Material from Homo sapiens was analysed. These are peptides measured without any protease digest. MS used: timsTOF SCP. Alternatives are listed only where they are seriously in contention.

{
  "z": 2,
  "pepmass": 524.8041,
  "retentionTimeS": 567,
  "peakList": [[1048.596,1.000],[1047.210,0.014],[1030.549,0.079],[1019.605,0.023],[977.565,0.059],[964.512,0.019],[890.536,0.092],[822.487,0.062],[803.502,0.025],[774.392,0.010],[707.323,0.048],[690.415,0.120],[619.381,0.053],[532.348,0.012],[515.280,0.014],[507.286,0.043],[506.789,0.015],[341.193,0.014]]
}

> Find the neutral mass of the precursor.
Evaluating 2 × (m/z − 1.00728) gives 1047.594 Da.

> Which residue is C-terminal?
K, lysine.

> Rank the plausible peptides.
ASSLASSGLKK
Est. probability: 99%

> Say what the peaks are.
prec+ (1048.596), y7+ (690.415), y9+ (890.536), y10+ (977.565), y6+ (619.381), y8+ (803.502), y5+ (532.348)

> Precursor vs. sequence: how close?
With a calculated m/z of 524.8035, the error comes to +1.2 ppm.

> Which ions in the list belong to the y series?
y5, y6, y7, y8, y9 and y10.

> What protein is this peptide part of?
ELKS/Rab6-interacting/CAST family member 1 (ERC1, Q8IUD2), residues 682 to 692.

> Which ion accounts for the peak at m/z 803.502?
m/z 803.502 is assigned as y8+, that is, the last 8 residues (LASSGLKK), charge 1+.